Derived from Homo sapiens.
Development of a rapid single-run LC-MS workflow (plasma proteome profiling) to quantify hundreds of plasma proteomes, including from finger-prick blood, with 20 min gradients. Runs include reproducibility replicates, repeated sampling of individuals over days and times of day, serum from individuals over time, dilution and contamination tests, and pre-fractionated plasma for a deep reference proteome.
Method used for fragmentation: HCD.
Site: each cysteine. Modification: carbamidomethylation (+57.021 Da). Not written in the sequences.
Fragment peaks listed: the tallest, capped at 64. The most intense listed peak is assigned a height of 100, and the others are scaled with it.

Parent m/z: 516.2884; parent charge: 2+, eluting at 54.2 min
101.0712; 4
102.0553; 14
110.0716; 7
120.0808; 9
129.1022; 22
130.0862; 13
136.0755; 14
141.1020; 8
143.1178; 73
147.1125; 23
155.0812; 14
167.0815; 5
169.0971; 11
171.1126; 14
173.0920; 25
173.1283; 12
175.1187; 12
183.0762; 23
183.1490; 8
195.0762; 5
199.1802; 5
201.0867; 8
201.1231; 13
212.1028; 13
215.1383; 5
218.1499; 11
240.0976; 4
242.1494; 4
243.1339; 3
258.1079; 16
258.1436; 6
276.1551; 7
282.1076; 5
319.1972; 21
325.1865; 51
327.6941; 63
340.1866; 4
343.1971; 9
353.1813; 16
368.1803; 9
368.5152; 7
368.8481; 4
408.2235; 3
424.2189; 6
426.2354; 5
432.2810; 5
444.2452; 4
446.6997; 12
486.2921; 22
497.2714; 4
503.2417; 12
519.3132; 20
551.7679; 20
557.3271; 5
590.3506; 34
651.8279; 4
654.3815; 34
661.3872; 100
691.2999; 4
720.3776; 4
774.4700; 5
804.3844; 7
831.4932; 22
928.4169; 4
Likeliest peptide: EAGIAASITAK
Match probability: 99%
Chemical formula: C44H78N12O16
Mass error: -3.5 ppm
Backbone bonds with an ion: 9 of 10
Protein match: Apolipoprotein B-100 (APOB, P04114)
Residues: 2786-2796
Order taken from the database: E1-A2
Explained peaks:
m/z 147.1125: y1 +K
m/z 218.1499: y2 +A
m/z 319.1972: y3 +T
m/z 432.2810: y4 +I
m/z 519.3132: y5 +S
m/z 590.3506: y6 +A
m/z 661.3872: y7 +A
m/z 774.4700: y8 +I
m/z 831.4932: y9 +G
m/z 201.0867: b2 +EA
m/z 258.1079: b3 +G
m/z 129.1022: y1-H2O
m/z 130.0862: y1-NH3
m/z 201.1231: y2-NH3
m/z 183.0762: b2-H2O
m/z 240.0976: b3-H2O
m/z 353.1813: b4-H2O
m/z 424.2189: b5-H2O
m/z 102.0553: a1
m/z 173.0920: a2
m/z 143.1178: GI-CO internal
m/z 171.1126: GI internal
m/z 215.1383: IT internal
m/z 242.1494: AGI internal
m/z 343.1971: IAAS internal